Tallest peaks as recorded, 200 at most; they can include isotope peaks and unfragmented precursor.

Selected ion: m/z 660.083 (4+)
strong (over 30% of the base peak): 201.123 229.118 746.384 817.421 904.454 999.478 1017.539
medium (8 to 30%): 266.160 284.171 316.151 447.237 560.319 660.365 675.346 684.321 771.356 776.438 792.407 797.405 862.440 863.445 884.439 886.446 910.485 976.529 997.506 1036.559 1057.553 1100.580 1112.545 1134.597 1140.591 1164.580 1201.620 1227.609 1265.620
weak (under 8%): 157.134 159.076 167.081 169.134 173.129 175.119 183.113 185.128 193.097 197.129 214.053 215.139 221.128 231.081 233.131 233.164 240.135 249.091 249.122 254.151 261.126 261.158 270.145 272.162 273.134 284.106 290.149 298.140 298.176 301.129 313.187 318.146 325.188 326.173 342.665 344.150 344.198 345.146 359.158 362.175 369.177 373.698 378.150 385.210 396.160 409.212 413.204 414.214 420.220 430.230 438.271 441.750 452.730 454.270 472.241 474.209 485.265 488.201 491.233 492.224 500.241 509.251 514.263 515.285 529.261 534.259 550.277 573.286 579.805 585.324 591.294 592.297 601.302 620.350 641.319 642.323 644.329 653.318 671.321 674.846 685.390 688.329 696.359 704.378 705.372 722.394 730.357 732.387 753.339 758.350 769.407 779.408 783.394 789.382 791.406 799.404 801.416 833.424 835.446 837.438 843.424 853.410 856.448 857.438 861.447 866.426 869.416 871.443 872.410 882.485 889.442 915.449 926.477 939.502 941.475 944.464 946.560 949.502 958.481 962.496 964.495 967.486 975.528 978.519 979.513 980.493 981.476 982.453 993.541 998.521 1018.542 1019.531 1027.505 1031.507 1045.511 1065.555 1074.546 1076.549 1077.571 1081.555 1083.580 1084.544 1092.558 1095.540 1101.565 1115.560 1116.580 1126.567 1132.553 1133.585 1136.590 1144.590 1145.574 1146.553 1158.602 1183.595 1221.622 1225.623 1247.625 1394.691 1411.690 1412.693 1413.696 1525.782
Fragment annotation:
* 159.076 = internal-SA
* 169.134 = internal-PV-28
* 197.129 = internal-PV
* 201.123 = a2
* 221.128 = internal-FT-28
* 229.118 = b2
* 231.081 = internal-TM[+15.9949]-18
* 233.131 = internal-M[+15.9949]L-28
* 233.164 = internal-LF-28
* 249.091 = internal-TM[+15.9949]
* 249.122 = internal-FT
* 254.151 = internal-LSA-18
* 261.126 = internal-M[+15.9949]L
* 261.158 = internal-LF
* 266.160 = y2-18
* 272.162 = internal-LSA
* 273.134 = internal-YH-28
* 284.171 = y2
* 298.140 = b3-18
* 298.176 = internal-LSP
* 301.129 = internal-YH
* 316.151 = b3
* 326.173 = internal-PVE
* 359.158 = internal-KDD
* 362.175 = internal-TM[+15.9949]L
* 373.698 = y6^2
* 378.150 = internal-FTM[+15.9949]-18
* 385.210 = b7^2
* 396.160 = internal-FTM[+15.9949]
* 409.212 = y7^2
* 413.204 = b4
* 414.214 = internal-LYH
* 447.237 = y3
* 452.730 = y8^2
* 454.270 = internal-PVEK
* 472.241 = internal-VEKD
* 488.201 = internal-EKDD
* 491.233 = b9-18^2
* 500.241 = b9^2
* 560.319 = y4
* 641.319 = b6
* 675.346 = y5
* 684.321 = internal-PVEKDD
* 746.384 = y6
* 769.407 = b7
* 799.404 = y7-18
* 817.421 = y7
* 856.448 = a8
* 866.426 = b8-18
* 884.439 = b8
* 886.446 = y8-18
* 904.454 = y8
* 1017.539 = y9
* 1018.542 = y9 iso1
* 1100.580 = y10-64
* 1112.545 = b10
* 1146.553 = y10-18
* 1164.580 = y10
* 1201.620 = y11-64
* 1225.623 = b11
* 1265.620 = y11
* 1394.691 = y12-18
* 1525.782 = y13
ID: DLSPVEKDDILFTM[+15.9949]LSAADLYHK, 0.99
PTMs: oxidation on M14
Calculated monoisotopic mass: 2636.3044 Da
Backbone bonds with an ion: 19 of 22
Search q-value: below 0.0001
Residues whose order the peaks leave open: D1-L2, V5-E6, H22-K23

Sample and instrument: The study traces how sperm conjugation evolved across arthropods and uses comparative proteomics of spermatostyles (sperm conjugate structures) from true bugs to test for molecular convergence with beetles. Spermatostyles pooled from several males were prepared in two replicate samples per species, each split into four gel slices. Recorded for this sample: organism: Cuerna striata; material: spermatostyles (pooled from several males); extract: SDS-PAGE gel slice, in-gel tryptic digest; fraction: gel slice 2. Proteins were subjected to digestion with trypsin. Acquisition was done on Orbitrap Fusion Lumos.